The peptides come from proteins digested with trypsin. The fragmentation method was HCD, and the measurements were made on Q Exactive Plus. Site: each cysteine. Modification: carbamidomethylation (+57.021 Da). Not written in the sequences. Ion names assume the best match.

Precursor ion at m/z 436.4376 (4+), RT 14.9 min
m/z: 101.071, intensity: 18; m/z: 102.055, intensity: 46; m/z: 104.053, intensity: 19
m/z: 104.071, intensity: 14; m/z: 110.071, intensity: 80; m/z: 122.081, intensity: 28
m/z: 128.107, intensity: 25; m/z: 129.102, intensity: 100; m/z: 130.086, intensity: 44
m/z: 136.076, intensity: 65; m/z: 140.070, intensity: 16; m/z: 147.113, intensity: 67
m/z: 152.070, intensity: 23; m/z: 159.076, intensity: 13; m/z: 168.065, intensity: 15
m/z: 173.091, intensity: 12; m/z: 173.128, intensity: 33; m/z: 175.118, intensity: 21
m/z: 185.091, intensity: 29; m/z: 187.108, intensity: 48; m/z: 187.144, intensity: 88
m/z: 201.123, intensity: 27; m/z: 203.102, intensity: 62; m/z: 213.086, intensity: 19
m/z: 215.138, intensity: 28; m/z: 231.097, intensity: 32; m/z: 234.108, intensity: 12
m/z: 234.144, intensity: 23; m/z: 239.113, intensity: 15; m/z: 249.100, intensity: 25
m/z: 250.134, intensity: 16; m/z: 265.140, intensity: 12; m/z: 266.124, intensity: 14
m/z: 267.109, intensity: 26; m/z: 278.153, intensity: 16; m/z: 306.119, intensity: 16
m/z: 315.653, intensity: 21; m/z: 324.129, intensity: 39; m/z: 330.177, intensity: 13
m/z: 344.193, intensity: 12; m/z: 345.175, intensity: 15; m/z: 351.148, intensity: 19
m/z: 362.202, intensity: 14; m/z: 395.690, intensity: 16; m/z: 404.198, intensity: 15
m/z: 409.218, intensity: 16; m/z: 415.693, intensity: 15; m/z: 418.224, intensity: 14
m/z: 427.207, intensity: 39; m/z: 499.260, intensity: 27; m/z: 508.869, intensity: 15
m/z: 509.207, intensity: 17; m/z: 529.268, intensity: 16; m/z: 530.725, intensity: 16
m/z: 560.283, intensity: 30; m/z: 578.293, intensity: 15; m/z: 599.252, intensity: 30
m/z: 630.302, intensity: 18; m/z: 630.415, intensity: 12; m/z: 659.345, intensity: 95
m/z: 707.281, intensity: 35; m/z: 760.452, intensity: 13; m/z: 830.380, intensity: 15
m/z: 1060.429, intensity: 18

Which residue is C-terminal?
That is lysine (K).

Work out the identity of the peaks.
* 147.113 = y1 +K
* 234.144 = y2 +S
* 362.202 = y3 +Q
* 499.260 = y4 +H
* 250.134 = y4^2
* 630.302 = y5 +M
* 315.653 = y5^2
* 830.380 = y7 +AE
* 415.693 = y7^2
* 1060.429 = y9 +DD
* 530.725 = y9^2
* 599.252 = y10^2 +H
* 707.281 = y12^2 +DT
* 201.123 = b2 +VT
* 129.102 = y1-H2O
* 130.086 = y1-NH3
* 344.193 = y3-H2O
* 345.175 = y3-NH3
* 173.091 = y3-NH3^2
* 173.128 = a2
* 101.071 = immonium Q
* 102.055 = immonium E
* 104.053 = immonium M
* 110.071 = immonium H

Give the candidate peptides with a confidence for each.
VTEDTHDDAEMHQSK
How sure: firm, 99%

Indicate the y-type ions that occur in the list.
y1, y2, y3, y4, y5, y7, y9, y10 and y12.

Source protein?
Uncharacterized protein (Mp_6g09950, A0AAF6BQF0), residues 566 to 580; the same sequence is also encoded elsewhere (other genes: 1).

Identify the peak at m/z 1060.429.
m/z 1060.429 is y9: the last 9 residues (DDAEMHQSK), charge 1+.